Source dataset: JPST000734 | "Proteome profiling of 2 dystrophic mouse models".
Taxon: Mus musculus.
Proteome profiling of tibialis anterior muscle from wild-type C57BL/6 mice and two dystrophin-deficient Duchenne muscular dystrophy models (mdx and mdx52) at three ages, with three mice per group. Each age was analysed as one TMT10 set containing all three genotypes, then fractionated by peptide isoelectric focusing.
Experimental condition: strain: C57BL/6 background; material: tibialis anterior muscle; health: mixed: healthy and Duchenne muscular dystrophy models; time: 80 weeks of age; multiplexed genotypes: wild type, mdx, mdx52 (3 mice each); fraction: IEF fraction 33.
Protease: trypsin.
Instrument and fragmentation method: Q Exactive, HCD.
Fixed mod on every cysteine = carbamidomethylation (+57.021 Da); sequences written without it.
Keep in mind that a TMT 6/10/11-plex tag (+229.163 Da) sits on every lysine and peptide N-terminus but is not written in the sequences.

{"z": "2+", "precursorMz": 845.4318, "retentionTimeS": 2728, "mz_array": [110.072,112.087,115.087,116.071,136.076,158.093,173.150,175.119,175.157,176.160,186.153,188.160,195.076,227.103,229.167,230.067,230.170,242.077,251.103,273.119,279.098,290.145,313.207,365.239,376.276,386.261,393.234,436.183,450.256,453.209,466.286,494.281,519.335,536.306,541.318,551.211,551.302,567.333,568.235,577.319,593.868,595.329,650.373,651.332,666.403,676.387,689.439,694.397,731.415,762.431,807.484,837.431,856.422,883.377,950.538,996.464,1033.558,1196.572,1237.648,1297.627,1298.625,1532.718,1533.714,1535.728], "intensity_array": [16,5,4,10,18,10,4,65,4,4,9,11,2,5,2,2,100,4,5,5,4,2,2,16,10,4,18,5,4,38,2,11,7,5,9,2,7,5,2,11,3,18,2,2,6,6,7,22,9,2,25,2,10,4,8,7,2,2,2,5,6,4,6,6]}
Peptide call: YTTVLE(me)TADYDR (prob. 90%)
Mods: methylation on E6; Share of listed intensity explained: 71%; Bonds covered: 10 of 11; Source protein: Nebulin (Neb, A0A571BF58); Protein positions: 5404-5415; Protein's organism: Mus musculus; Measured neutral mass: 1688.849 Da; Residues whose order the peaks leave open: T7-A8
Assignments: 112.087 is immonium R-NH3; 136.076 is immonium Y; 158.093 is y1-NH3; 175.119 is y1; 230.170 is cleaved tag; 251.103 is int DY-CO; 273.119 is y2-NH3; 279.098 is int DY; 290.145 is y2; 365.239 is a1; 393.234 is b1; 436.183 is y3-NH3; 453.209 is y3; 466.286 is a2; 494.281 is b2; 551.211 is y4-NH3; 567.333 is a3; 568.235 is y4; 577.319 is b3-H2O; 595.329 is b3; 666.403 is a4; 676.387 is b4-H2O; 694.397 is b4; 807.484 is b5; 883.377 is y7; 950.538 is b6; 996.464 is y8; 1196.572 is y10; 1237.648 is b9; 1297.627 is y11; 1298.625 is y11 isotope